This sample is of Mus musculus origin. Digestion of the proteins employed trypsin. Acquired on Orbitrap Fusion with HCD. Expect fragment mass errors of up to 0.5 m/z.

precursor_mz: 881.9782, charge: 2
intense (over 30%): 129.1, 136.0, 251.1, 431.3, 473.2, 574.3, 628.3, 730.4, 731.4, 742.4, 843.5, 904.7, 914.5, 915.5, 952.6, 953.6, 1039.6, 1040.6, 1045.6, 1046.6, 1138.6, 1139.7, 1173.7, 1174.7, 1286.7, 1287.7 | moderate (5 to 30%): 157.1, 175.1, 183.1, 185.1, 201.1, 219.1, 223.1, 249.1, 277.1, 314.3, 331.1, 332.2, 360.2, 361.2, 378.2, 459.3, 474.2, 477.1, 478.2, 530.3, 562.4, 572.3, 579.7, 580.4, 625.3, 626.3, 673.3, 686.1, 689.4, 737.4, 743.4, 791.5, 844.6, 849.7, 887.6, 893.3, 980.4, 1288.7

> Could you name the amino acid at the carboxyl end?
R = arginine.

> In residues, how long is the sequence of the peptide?
A total of 16 residues.

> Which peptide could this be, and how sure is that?
YLTVLQMAIGVTPSNR
Probability correct: 99%
Could also be: none

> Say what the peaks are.
157.1 [y1-H2O], 175.1 [y1], 249.1 [a2], 277.1 [b2], 360.2 [b3-H2O], 378.2 [b3], 459.3 [b4-H2O], 473.2 [y4], 474.2 [y4 M+1], 562.4 [a5], 574.3 [y5], 673.3 [y6], 730.4 [y7], 731.4 [y7 M+1], 791.5 [y15-H2O^2], 843.5 [y8], 844.6 [y8 M+1], 914.5 [y9], 915.5 [y9 M+1], 1045.6 [y10], 1046.6 [y10 M+1], 1173.7 [y11], 1174.7 [y11 M+1], 1286.7 [y12], 1287.7 [y12 M+1]

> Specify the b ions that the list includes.
b2 and b3.

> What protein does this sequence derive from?
Tight junction protein 1 (Tjp1, A0A0U1RPB2), residues 6 to 21.